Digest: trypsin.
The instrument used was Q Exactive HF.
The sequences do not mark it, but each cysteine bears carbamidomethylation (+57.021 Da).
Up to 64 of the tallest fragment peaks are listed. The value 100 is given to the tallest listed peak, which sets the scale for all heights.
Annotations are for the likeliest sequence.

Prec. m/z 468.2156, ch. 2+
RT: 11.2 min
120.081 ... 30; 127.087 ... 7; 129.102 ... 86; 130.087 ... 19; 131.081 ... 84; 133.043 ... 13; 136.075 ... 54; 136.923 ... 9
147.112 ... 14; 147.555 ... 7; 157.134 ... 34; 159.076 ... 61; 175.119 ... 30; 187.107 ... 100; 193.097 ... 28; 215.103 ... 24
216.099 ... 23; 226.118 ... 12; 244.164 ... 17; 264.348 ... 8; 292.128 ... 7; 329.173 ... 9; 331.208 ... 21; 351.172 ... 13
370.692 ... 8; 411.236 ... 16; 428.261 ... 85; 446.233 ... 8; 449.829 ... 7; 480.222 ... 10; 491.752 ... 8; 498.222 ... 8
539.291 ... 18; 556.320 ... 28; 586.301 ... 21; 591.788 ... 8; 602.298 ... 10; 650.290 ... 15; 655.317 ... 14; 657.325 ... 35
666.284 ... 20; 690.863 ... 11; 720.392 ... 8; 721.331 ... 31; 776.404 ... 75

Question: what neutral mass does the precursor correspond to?
The calculation (m/z − 1.00728) × 2 returns 934.417 Da.

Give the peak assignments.
175.119 [y1+]; 331.208 [y3+]; 446.233 [y4+]; 650.290 [y6+]; 721.331 [y7+]; 215.103 [b2+]; 187.107 [a2+]

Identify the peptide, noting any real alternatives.
DVAGM[+15.9949]DVGR
Assignment confidence: confident
Apparently also in the isolation window: SAGYQPGVR (2+), giving 159.076 [b2+]; 216.099 [b3+]; 428.261 [y4+]; 556.320 [y5+]; 776.404 [y7+]